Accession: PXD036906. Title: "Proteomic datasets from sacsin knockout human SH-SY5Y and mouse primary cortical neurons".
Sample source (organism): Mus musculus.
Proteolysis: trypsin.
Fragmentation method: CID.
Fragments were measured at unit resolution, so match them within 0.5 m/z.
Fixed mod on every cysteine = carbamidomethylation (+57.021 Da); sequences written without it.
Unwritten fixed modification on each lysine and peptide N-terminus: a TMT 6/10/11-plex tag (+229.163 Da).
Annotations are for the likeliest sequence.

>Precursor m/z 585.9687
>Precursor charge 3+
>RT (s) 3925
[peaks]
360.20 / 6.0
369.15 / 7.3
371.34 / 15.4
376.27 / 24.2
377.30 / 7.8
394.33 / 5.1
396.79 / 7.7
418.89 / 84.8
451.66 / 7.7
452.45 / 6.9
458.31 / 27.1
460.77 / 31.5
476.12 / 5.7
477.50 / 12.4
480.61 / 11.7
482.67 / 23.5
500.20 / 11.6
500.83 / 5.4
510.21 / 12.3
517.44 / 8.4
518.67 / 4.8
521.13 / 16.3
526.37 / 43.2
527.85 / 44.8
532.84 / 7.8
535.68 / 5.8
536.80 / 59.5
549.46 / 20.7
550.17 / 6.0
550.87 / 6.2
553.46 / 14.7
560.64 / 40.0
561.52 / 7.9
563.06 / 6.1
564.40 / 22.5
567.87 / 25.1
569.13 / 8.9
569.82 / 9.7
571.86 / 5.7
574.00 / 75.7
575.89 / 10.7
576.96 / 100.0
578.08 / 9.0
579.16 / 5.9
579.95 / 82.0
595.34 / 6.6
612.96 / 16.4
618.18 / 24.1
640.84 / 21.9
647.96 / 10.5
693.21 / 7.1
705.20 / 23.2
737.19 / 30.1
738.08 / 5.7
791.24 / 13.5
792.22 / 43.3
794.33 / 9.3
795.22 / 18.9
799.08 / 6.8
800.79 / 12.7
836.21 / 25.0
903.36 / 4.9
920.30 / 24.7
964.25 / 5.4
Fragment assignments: 371.34 [y3] | 396.79 [y7++] | 458.31 [y4] | 460.77 [y8++] | 482.67 [b7++] | 510.21 [y9++] | 526.37 [b8++] | 560.64 [b9-H2O++] | 569.82 [b9++] | 579.95 [precursor-H2O+++] | 618.18 [y5] | 640.84 [b10-H2O++] | 693.21 [b11++] | 705.20 [y6] | 737.19 [b5] | 738.08 [b5 iso1] | 791.24 [b13++] | 792.22 [y7] | 836.21 [b6] | 920.30 [y8]
Peptide matches:
1. SYGSLVQSSCSPVR [99%]
Calculated mass: 1754.8824 Da; Precursor mass error: +1.1 ppm; Share of listed intensity explained: 40%; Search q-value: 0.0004; Observed mass: 1754.884 Da; Order not fixed by the main ion series: S1-L5, P12-V13